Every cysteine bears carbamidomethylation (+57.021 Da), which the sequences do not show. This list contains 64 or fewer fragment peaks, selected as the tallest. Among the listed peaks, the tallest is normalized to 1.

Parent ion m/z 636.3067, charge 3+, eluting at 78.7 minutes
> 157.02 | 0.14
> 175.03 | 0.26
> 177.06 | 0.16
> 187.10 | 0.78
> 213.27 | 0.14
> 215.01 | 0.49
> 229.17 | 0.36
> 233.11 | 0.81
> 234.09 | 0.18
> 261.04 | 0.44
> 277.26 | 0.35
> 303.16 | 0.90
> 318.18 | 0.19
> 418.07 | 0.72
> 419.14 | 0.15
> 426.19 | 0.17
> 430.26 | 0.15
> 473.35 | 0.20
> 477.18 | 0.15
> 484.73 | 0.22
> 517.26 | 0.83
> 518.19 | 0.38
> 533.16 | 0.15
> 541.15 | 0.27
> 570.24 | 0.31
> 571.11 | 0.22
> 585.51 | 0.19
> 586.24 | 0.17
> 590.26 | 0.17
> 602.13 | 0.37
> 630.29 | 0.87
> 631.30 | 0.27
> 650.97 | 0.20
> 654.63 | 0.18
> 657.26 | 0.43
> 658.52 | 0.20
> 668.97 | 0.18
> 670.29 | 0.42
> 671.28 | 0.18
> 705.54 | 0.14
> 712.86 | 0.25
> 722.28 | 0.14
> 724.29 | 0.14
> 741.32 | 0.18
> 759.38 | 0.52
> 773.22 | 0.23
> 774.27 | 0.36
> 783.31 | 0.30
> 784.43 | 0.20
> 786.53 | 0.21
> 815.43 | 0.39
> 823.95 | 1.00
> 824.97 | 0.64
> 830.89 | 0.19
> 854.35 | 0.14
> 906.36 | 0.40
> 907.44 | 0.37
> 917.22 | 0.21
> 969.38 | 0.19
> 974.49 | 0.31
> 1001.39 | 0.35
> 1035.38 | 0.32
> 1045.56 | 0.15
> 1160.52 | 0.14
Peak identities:
y1-18	157.02
y1	175.03
a2	187.10
b2	215.01
y3	303.16
y4	418.07
y4+i	419.14
y5	517.26
y6	630.29
y6+i	631.30
y7-18	741.32
y7	759.38
b7	773.22
b8-18	854.35
y8	906.36
b9	1001.39
y9	1035.38
Interpretation: TLEEGQDVEFEIVDGAR
Reliability: very strong
Modifications: none | Formula: C81H127N21O32 | Calculated mass: 1905.8956 Da | Share of listed intensity explained: 37% | Bonds covered: 10 of 16 | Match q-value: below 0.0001 | Order taken from the database: T1-L2, E3-D7, G15-A16

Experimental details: The sample originates from Filifactor alocis. Sample conditions: material: cells; medium: fastidious anaerobe agar; time: 3 days; extract: tryptic digest (PreOmics iST). Proteins were digested with trypsin. Fragmentation by HCD; spectra measured on Orbitrap Fusion. Fragment m/z values are accurate only to about 0.5.